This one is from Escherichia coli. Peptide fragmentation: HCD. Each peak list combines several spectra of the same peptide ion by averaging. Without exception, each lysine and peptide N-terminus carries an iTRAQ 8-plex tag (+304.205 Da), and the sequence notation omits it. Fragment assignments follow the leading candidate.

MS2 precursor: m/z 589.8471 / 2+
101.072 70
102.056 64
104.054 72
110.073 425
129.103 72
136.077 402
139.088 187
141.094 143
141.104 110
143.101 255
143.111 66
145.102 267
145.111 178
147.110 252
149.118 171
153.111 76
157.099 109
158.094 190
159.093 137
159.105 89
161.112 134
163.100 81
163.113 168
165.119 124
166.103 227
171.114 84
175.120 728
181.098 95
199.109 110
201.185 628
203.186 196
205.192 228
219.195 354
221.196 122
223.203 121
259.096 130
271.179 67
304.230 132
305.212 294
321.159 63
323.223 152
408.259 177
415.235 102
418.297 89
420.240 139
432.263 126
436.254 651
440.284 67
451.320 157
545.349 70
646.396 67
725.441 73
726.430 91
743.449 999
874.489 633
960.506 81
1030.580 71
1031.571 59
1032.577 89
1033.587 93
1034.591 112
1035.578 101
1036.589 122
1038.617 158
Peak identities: y1 at 175.12, y4 at 432.26, y5 at 545.35, y6 at 646.40, y7 at 743.45, b1 at 436.25, y1-NH3 at 158.09, y2-NH3 at 271.18, y4-NH3 at 415.24, y7-H2O at 725.44, y7-NH3 at 726.43, a1 at 408.26, imm M at 104.05, cleaved tag at 305.21
Peptide candidates:
1) MPTISGLR (confidence 99%)
Modifications: only the fixed ones
Formula: C44[13C]7H91N14[15N]O14S
Calculated mass: 1177.6796 Da
Matched intensity: 31%
Taxon: Escherichia coli
Order taken from the database: S5-L7